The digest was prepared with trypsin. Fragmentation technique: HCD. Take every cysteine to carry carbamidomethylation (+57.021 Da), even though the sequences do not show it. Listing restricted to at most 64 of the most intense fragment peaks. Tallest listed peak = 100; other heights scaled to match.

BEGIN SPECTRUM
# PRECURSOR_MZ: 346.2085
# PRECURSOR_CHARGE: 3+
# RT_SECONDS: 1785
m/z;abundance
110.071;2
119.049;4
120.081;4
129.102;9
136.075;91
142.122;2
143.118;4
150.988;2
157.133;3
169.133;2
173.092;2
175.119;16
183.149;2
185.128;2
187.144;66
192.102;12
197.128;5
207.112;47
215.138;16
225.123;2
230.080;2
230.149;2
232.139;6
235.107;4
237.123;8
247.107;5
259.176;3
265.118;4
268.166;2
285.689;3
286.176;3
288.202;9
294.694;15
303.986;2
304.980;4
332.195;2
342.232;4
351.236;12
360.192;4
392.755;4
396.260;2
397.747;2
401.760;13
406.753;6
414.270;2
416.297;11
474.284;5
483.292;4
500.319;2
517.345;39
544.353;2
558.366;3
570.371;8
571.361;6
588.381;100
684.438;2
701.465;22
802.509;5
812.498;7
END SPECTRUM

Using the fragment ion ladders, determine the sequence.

Precursor: m/z 346.2085; charge: 3+; neutral mass: 1035.604 Da.

y ladder, starting at 19.018 for water plus a proton, read from the C-terminus:
y1 175.119: +156.101 = R
y2 288.202: +113.083 = L/I
y3 416.297: +128.095 = K
y4 517.345: +101.048 = T
y5 588.381: +71.036 = A
y6 701.465: +113.084 = L/I
y7 802.509: +101.044 = T
From the final y ion to the full peptide (MH+): 234.10 = a gap that may be A + Y, or F + S, or H + P (this step gives no order)

What the steps support is {234.10}TLATKLR; they leave the rest open. L stands for leucine or isoleucine, which have the same mass.

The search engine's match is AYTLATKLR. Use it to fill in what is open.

Gap 234.10 -> AY (234.100)
Whole peptide: calculated 1035.608 Da, measured 1035.604.

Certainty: 0.99
What each peak is: 136.075 is imm(Y), 157.133 is int(LA-CO), 173.092 is int(AT), 175.119 is y1+, 185.128 is int(LA), 187.144 is int(TL-CO), 197.128 is int(TL-H2O), 207.112 is a2+, 215.138 is int(TL), 230.149 is int(TK), 235.107 is b2+, 237.123 is int(YT-CO), 247.107 is int(YT-H2O), 259.176 is y4++, 265.118 is int(YT), 268.166 is int(TLA-H2O), 285.689 is y5-H2O++, 286.176 is int(TLA), 288.202 is y2+, 294.694 is y5++, 342.232 is y6-H2O++, 351.236 is y6++, 392.755 is y7-H2O++, 401.760 is y7++, 414.270 is int(LATK), 416.297 is y3+, 474.284 is y8-H2O++, 483.292 is y8++, 500.319 is y4-NH3+, 517.345 is y4+, 570.371 is y5-H2O+, 571.361 is y5-NH3+, 588.381 is y5+, 684.438 is y6-NH3+, 701.465 is y6+, 802.509 is y7+